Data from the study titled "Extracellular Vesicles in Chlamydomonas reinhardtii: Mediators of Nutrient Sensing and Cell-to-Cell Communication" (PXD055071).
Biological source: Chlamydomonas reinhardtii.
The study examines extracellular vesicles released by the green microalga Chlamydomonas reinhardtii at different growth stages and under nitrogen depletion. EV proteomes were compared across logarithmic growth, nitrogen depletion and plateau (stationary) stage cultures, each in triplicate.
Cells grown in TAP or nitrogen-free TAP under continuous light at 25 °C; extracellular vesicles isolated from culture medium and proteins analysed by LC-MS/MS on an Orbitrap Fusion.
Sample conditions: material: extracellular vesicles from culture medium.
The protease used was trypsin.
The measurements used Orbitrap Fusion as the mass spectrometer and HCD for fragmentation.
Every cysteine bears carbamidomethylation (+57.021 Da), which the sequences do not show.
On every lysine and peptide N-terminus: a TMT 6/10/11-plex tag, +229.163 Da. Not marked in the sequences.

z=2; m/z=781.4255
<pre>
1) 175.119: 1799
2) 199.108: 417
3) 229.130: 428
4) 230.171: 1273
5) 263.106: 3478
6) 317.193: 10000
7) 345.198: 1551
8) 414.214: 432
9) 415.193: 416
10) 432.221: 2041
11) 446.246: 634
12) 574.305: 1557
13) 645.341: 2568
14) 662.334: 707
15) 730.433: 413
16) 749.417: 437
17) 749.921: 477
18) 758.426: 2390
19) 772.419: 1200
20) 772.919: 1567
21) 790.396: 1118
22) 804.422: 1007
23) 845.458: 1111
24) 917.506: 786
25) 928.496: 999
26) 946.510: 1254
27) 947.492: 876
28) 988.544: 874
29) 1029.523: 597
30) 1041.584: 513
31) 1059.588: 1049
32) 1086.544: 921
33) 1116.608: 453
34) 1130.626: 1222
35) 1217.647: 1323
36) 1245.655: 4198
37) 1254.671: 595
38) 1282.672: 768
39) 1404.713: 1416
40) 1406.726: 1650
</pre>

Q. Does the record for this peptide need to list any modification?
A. Yes, this peptide has deamidation on N10.

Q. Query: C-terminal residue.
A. Arginine (R).

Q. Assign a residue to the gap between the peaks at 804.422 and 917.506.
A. Difference 113.084, in line with leucine or isoleucine (L/I) (residue mass 113.084).

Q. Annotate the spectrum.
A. y1 = 175.119; y2-NH3 = 229.130; cleaved tag = 230.171; y3 = 317.193; b1 = 345.198; y4-H2O = 414.214; y4-NH3 = 415.193; y4 = 432.221; b2 = 446.246; b3 = 574.305; b4 = 645.341; a5 = 730.433; b5 = 758.426; precursor-H2O^2 = 772.419; precursor-H2O^2 iso1 = 772.919; y8 = 804.422; b6 = 845.458; y9 = 917.506; b7-H2O = 928.496; b7 = 946.510; y10 = 988.544; b8-H2O = 1041.584; b8 = 1059.588; y11 = 1116.608; b9 = 1130.626; y12 = 1217.647; b10 = 1245.655

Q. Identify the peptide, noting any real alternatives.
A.
* DTQALSTLAN[Deamidated]AAR, probability 99%

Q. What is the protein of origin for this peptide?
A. Uncharacterized protein (CHLRE_06g298500v5, A0A2K3DQR9), residues 327 to 339.

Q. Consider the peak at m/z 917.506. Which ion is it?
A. That peak, m/z 917.506, is y9: the last 9 residues (LSTLANAAR), charge 1+.